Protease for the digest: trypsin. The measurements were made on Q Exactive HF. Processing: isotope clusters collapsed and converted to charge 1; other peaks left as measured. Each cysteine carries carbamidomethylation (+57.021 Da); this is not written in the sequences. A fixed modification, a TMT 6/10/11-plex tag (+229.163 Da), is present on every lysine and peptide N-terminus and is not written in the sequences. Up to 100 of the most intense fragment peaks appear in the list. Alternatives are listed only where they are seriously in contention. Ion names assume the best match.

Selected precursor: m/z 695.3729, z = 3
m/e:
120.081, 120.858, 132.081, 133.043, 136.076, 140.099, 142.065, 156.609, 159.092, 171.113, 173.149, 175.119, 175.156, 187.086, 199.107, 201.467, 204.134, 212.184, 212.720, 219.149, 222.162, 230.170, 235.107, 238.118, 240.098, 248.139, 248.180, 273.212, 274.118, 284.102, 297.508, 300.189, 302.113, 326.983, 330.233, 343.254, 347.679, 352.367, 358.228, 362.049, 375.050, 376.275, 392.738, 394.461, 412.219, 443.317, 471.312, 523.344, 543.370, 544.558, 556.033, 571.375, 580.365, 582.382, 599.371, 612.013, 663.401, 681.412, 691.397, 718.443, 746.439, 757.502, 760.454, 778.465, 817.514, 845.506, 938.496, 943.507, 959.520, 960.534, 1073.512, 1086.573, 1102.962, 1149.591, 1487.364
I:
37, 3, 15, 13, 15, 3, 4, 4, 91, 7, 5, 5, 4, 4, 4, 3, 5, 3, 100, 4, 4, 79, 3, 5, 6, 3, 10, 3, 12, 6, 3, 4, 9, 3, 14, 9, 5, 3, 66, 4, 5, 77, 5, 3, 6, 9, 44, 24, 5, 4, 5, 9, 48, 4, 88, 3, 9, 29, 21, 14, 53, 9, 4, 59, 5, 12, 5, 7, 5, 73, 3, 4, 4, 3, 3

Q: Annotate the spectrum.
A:
376.275,y1+ +K
523.344,y2+ +F
580.365,y3+ +G
681.412,y4+ +T
778.465,y5+ +P
938.496,y6+ +C
358.228,b1+ +Q
471.312,b2+ +I
599.371,b3+ +Q
746.439,b4+ +F
845.506,b5+ +V
960.534,b6+ +D
663.401,y4-H2O+
760.454,y5-H2O+
943.507,b6-NH3+
330.233,a1+
443.317,a2+
571.375,a3+
718.443,a4+
817.514,a5+
171.113,internal PT-CO
199.107,internal PT
274.118,internal DW-CO
302.113,internal DW
120.081,immonium F
133.043,immonium C(cam)
159.092,immonium W
230.170,intact tag

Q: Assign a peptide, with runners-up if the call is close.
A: QIQFVDWCPTGFK [almost certain]